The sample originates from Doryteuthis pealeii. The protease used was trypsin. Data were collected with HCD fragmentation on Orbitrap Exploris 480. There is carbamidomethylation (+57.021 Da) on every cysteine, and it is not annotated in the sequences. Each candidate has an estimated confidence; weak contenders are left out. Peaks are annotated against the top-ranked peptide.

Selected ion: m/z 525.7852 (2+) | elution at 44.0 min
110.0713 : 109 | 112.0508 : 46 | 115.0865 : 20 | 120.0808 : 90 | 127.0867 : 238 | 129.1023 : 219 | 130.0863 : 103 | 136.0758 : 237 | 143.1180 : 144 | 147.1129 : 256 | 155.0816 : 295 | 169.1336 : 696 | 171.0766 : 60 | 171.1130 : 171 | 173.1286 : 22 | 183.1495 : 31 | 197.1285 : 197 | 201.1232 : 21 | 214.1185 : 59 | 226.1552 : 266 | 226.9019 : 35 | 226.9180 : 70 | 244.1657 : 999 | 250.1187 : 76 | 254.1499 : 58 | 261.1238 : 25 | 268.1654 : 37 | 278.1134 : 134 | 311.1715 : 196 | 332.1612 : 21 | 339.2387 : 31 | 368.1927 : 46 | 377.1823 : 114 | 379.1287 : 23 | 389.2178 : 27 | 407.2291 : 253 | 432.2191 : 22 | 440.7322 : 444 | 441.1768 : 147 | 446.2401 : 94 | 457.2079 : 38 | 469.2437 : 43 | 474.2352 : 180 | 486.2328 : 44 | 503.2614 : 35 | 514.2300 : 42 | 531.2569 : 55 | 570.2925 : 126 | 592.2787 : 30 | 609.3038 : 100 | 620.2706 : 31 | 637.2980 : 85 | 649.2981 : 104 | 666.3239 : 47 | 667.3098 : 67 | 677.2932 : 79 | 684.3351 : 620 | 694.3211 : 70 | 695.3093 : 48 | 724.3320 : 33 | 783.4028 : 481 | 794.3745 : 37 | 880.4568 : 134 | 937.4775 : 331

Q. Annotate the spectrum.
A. 127.0867 int(GP-CO) | 129.1023 y1-H2O | 130.0863 y1-NH3 | 136.0758 imm Y | 143.1180 a2 | 147.1129 y1 | 155.0816 int(GP) | 169.1336 int(PV-CO) | 171.1130 b2 | 197.1285 int(PV) | 214.1185 int(VN) | 226.1552 y2-H2O | 244.1657 y2 | 250.1187 int(NY-CO) | 254.1499 int(GPV) | 261.1238 int(YP) | 268.1654 b3 | 278.1134 int(NY) | 311.1715 int(PVN) | 368.1927 int(GPVN) | 377.1823 int(VNY) | 389.2178 y3-H2O | 407.2291 y3 | 432.2191 y7-NH3^2+ | 440.7322 y7^2+ | 441.1768 int(NYY) | 469.2437 y8^2+ | 474.2352 int(PVNY) | 570.2925 y4 | 637.2980 int(PVNYY) | 667.3098 y5-NH3 | 684.3351 y5 | 783.4028 y6 | 880.4568 y7 | 937.4775 y8

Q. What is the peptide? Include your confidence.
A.
1. LGPVNYYPK | 99%

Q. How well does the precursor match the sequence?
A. Since the calculated m/z is 525.7846, the error works out to +1.2 ppm.

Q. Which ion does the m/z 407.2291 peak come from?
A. m/z 407.2291 is y3: the last 3 residues (YPK), charge 1+.

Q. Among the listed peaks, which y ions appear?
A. y1, y2, y3, y4, y5, y6, y7 and y8.

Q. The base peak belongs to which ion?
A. The peak at m/z 244.1657 is the ion y2, which here means the last 2 residues (PK), charge 1+.